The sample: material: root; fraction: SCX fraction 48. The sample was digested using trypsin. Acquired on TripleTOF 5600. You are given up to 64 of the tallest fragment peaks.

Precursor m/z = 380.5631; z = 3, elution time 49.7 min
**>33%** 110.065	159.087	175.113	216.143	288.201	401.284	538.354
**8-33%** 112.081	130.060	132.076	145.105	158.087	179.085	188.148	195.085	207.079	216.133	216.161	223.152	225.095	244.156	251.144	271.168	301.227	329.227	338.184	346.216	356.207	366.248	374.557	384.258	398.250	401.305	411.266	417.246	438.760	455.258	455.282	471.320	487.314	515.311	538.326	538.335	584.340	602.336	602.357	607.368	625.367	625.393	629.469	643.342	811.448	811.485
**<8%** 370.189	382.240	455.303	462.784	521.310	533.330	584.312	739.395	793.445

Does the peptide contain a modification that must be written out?
Modified: yes (an iTRAQ 4-plex tag on the N-terminus).

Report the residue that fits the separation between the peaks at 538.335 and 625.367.
The step is 87.032; serine (S) has residue mass 87.032 and matches it.

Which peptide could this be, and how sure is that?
{"[+144.1021]-AIWSHLLR": "very strong"}

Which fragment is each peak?
y3 at 401.28, b1 at 216.14, y2 at 288.20, b2 at 329.23, a1 at 188.15, a2 at 301.23, y4 at 538.34, y5 at 625.37, b4 at 602.34, a3 at 487.31, y3-NH3 at 384.26, y5-H2O at 607.37, b3 at 515.31, p-H2O^3 at 374.56, y6 at 811.45, y4-NH3 at 521.31, y6-H2O at 793.45, b5 at 739.40